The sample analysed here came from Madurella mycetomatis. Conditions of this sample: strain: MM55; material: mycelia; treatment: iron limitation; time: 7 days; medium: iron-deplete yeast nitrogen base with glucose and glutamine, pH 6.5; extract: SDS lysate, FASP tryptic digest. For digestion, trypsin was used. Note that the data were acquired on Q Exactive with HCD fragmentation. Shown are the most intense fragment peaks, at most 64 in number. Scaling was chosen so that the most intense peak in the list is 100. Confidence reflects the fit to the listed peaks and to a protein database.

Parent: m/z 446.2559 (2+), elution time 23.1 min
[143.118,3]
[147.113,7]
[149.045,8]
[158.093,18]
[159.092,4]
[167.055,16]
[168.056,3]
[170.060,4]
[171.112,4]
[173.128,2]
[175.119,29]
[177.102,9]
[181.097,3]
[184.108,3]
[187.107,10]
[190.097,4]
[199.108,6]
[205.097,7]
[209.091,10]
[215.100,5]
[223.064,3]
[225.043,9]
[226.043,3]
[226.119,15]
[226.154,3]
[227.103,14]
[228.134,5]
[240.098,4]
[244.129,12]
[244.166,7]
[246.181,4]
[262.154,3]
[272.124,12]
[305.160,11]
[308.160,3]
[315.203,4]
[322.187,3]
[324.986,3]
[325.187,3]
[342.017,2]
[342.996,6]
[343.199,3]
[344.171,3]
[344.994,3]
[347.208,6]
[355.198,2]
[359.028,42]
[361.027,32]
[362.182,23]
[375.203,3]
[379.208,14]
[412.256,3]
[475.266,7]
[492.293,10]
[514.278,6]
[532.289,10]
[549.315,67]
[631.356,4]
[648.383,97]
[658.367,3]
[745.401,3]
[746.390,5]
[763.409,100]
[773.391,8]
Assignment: KDVGLGFR - 0.99
Mods: none | Chemical formula: C40H66N12O11 | Cleavages seen: 7 of 7 | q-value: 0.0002 | Specificity: one end was not made by the enzyme | Order not shown by the fragments: none
Ion assignments: internal GL-CO 143.12 | y(1)-NH3 158.09 | internal GL 171.11 | y(1) 175.12 | internal GF-CO 177.10 | internal GF 205.10 | b(2)-H2O 226.12 | b(2)-NH3 227.10 | internal GLG 228.13 | b(2) 244.13 | internal DVG 272.12 | y(2)-NH3 305.16 | a(3) 315.20 | y(2) 322.19 | b(3)-H2O 325.19 | b(3) 343.20 | y(3)-NH3 362.18 | internal GLGF 375.20 | y(3) 379.21 | y(4)-NH3 475.27 | y(4) 492.29 | y(5)-NH3 532.29 | y(5) 549.32 | y(6)-NH3 631.36 | y(6) 648.38 | y(7)-H2O 745.40 | y(7)-NH3 746.39 | y(7) 763.41